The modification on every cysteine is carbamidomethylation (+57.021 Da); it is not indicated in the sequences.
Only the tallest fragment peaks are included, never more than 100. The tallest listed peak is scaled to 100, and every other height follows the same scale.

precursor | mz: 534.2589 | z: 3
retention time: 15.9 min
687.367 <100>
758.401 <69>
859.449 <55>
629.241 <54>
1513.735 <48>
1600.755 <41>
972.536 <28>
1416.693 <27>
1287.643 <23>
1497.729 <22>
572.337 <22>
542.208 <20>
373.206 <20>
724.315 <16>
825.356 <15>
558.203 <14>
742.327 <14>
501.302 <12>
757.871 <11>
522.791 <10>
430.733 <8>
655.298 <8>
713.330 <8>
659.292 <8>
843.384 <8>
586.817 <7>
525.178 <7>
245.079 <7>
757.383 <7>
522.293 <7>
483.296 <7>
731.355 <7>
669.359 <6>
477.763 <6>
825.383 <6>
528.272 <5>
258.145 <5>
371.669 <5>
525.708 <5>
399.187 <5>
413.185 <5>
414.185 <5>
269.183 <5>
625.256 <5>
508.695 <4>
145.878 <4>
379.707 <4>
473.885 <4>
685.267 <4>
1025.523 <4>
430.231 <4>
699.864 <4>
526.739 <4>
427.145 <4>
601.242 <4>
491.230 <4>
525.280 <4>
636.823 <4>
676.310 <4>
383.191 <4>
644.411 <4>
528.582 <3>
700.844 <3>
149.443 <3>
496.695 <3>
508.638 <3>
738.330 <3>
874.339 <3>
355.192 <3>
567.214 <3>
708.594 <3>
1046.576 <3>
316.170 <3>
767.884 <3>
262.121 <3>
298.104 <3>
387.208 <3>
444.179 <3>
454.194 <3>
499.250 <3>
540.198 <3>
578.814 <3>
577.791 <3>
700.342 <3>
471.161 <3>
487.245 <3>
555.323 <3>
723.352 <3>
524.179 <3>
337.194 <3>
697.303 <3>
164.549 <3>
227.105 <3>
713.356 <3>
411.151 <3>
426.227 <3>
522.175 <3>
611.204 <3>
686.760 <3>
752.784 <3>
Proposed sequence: SPEDEALTADAKPEK, probability 99%
Calculated monoisotopic mass: 1599.7628 Da; Error: -4.9 ppm; Matched intensity: 67%; Backbone bonds with an ion: 12 of 14; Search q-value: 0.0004; Protein: Antithrombin-III (serpinc1, A0A060WIC1); Position in protein: 85-99; Precursor neutral mass: 1599.755 Da; Order not fixed by the main ion series: P13-K15
Fragment assignments: int. ED 245.079, y2-H2O 258.145, y3-H2O 355.192, y3 373.206, y7(2+) 379.707, b4-H2O 411.151, y8(2+) 430.231, y9-H2O(2+) 477.763, y4-H2O 483.296, y4 501.302, y10(2+) 522.293, prec-NH3(3+) 528.582, b5-H2O 540.198, int. PEDEA 542.208, y5-NH3 555.323, b5 558.203, y5 572.337, y11(2+) 586.817, a6 601.242, b6 629.241, int. PEDEAL 655.298, y6-H2O 669.359, y6 687.367, y13-NH3(2+) 700.342, y13-NH3(2+) 13C 700.844, b7-H2O 724.315, b7 742.327, y14(2+) 757.383, y7 758.401, b8-H2O 825.356, b8 843.384, y8 859.449, y9 972.536, y12 1287.643, y13 1416.693, y14 1513.735

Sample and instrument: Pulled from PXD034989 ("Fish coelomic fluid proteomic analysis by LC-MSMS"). Digestion enzyme: trypsin. The mass spectrometer was timsTOF Pro.